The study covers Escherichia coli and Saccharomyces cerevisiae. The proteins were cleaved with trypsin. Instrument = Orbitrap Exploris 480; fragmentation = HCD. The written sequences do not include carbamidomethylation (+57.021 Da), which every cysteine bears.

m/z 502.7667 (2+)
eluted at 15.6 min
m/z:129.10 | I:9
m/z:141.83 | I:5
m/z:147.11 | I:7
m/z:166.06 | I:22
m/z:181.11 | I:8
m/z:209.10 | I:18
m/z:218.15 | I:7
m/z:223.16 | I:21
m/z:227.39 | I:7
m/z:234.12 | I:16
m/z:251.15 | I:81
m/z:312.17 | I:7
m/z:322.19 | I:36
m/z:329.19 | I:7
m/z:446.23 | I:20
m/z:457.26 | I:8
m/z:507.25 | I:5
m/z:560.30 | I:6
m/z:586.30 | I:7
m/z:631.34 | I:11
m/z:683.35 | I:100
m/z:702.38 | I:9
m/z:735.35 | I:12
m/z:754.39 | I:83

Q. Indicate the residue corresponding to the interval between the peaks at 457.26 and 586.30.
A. Observed 129.04, residue mass 129.04, matched to glutamate (E).

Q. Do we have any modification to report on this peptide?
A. The answer is no.

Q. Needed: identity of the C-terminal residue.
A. Arginine [R].

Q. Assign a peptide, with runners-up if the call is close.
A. LHAPEQPGR (high, 99%)

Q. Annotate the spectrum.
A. 329.19 y3, 457.26 y4, 586.30 y5, 683.35 y6, 754.39 y7, 446.23 y8(2+), 251.15 b2, 322.19 b3, 312.17 y3-NH3, 223.16 a2, 181.11 internal HA-CO, 209.10 internal HA